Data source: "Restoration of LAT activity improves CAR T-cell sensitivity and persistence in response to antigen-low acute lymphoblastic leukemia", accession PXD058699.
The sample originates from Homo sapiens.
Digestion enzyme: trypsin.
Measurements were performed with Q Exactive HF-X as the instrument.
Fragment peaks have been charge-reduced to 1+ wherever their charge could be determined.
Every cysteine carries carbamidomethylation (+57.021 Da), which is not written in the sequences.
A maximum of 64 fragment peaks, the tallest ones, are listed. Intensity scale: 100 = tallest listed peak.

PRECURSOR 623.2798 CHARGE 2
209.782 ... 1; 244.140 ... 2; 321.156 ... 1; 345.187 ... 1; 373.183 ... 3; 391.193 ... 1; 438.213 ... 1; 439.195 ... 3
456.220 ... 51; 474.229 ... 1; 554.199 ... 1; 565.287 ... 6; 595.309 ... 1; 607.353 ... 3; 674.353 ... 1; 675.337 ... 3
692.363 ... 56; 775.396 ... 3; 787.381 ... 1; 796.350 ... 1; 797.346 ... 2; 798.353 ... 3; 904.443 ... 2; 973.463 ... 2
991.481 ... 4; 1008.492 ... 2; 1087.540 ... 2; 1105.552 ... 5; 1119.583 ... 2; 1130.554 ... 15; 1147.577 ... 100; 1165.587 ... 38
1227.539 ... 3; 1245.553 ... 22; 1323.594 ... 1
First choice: RSET[Phospho]PPHWR
Reliability: secure
Formula: C51H77N18O17P | Error: -0.1 ppm | Share of listed intensity explained: 44% | Bonds covered: 4 of 8 | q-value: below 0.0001 | Protein: Peptidyl-prolyl cis-trans isomerase G (PPIG, Q13427) | Protein's organism: Homo sapiens | Order not shown by the fragments: R1-S2, P6-R9
What each peak is:
m/z 244.140: b2
m/z 345.187: a3
m/z 373.183: b3
m/z 456.220: b4-H3PO4
m/z 554.199: b4
m/z 595.309: y4
m/z 675.337: y5-NH3
m/z 692.363: y5
m/z 775.396: y6-H3PO4
m/z 787.381: b7-H3PO4
m/z 904.443: y7-H3PO4
m/z 973.463: b8-H3PO4
m/z 991.481: y8-H3PO4
m/z 1245.553: prec